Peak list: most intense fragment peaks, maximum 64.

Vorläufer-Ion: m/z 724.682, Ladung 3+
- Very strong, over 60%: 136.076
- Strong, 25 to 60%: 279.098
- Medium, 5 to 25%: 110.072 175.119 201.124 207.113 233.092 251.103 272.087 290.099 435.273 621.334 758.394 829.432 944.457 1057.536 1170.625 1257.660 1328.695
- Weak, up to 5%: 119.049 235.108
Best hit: YDISSDYASLLDAHADFLR (0.99)
Share of listed intensity explained: 94%
Backbone bonds with an ion: 11 of 18
Precursor neutral mass: 2171.024 Da
Marked peaks:
Imm-Y	136.08
b2	279.10
internal IS	201.12
a2	251.10
y8	944.46
y3	435.27
y9	1057.54
y7	829.43
internal SSD	290.10
y1	175.12
y11	1257.66
internal SSD-H2O	272.09
internal YA-CO	207.11
y6	758.39
Imm-H	110.07
y12	1328.70
y10	1170.63
y5	621.33
internal YA	235.11

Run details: Proteolysis: trypsin. Instrument for these spectra: Q Exactive.